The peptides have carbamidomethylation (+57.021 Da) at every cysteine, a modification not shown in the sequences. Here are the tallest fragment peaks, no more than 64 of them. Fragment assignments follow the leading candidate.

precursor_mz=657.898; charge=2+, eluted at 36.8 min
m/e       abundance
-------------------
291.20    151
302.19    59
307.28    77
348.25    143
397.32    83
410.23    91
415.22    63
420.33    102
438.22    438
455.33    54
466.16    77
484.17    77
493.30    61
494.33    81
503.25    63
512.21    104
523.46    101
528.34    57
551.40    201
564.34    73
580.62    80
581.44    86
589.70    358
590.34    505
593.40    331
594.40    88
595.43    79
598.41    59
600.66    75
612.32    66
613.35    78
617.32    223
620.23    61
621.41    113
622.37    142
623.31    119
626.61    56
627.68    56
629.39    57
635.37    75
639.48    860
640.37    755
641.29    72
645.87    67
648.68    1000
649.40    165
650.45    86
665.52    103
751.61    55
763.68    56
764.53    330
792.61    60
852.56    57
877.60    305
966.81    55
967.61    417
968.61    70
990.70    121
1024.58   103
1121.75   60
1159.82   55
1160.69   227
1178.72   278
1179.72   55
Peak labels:
291.20	y2 +K(+8.01)K(+8.01)
348.25	y3 +G
564.34	y5 +TD
665.52	y6 +T
764.53	y7 +V
877.60	y8 +L
990.70	y9 +L
1121.75	y10 +M
1178.72	y11 +G
590.34	y11^2
438.22	b4
551.40	b5 +L
751.61	b7 +VT
852.56	b8 +T
967.61	b9 +D
1024.58	b10 +G
1160.69	b11 +K(+8.01)
307.28	b3-H2O
420.33	b4-H2O
410.23	a4
523.46	a5
648.68	prec-H2O^2
968.61	b9 13C
1179.72	y11 13C
Possible peptides:
  K(+8.01)GMLLVTTDGK(+8.01)K(+8.01)	very high, 99%
Molecular formula: C38[13C]18H103N9[15N]6O17S
Share of listed intensity explained: 49%
Backbone bonds with an ion: 11 of 11
Species: Staphylococcus aureus
Neutral mass: 1313.781 Da

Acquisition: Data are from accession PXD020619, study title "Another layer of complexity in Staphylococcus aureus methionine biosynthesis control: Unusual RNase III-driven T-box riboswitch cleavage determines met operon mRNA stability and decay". The analysed material came from Staphylococcus aureus subsp. aureus str. Newman. Protein digestion was performed with trypsin. Fragment ions were generated by CID. Expect fragment mass errors of up to 0.5 m/z.